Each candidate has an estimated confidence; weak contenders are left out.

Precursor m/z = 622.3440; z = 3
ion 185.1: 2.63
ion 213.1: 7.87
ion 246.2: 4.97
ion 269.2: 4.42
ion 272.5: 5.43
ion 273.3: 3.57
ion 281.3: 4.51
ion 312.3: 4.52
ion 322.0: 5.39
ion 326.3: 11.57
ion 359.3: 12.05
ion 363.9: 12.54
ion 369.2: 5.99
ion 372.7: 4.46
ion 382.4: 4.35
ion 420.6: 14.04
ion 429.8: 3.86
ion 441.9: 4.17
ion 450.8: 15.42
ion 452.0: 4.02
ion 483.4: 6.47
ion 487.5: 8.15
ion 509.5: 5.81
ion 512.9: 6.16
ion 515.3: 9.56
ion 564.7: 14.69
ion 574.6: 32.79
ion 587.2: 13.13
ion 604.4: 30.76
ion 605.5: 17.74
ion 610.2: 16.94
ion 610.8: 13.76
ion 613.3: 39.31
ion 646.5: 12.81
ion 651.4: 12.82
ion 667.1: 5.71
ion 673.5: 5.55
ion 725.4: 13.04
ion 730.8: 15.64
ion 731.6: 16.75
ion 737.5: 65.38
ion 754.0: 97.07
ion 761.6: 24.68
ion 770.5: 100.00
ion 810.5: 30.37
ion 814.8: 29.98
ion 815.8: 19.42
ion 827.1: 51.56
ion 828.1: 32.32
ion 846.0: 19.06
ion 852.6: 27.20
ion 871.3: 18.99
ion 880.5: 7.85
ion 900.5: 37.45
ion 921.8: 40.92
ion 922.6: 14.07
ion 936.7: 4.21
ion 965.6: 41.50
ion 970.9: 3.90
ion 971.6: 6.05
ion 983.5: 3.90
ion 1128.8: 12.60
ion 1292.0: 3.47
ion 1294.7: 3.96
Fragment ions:
246.2  y2 +AR
359.3  y3 +L
487.5  y4 +Q
574.6  y5 +S
737.5  y6 +Y
369.2  y6 2+
900.5  y7 +Y
450.8  y7 2+
770.5  y13 2+
827.1  y14 2+ +I
213.1  b2 +VI
326.3  b3 +I
651.4  b6 +PDI
852.6  b8 +SN
965.6  b9 +I
483.4  b9 2+
1128.8  b10 +Y
646.5  b11 2+ +Y
754.0  b13 2+ +SQ
810.5  b14 2+ +L
846.0  b15 2+ +A
761.6  y13-H2O 2+
564.7  y9 2+ or b10 2+
Best match: VIIPDISNIYYSQLAR [99%]
Backbone bonds with an ion: 11 of 15
From protein: Catabolite control protein A (ccpA, P67655)
Location: 65-80
Taxon: Staphylococcus aureus
Termini: one end was not made by the enzyme

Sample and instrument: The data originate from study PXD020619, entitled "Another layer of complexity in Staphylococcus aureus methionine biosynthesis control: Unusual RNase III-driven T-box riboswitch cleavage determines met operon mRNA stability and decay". Sample organism: Staphylococcus aureus subsp. aureus str. Newman. The sample: strain: Newman; material: cells; medium: chemically defined medium without methionine; treatment: methionine addition after methionine deprivation; dose: 10 mM methionine. The digestion used trypsin. Fragment tolerance: 0.5 m/z.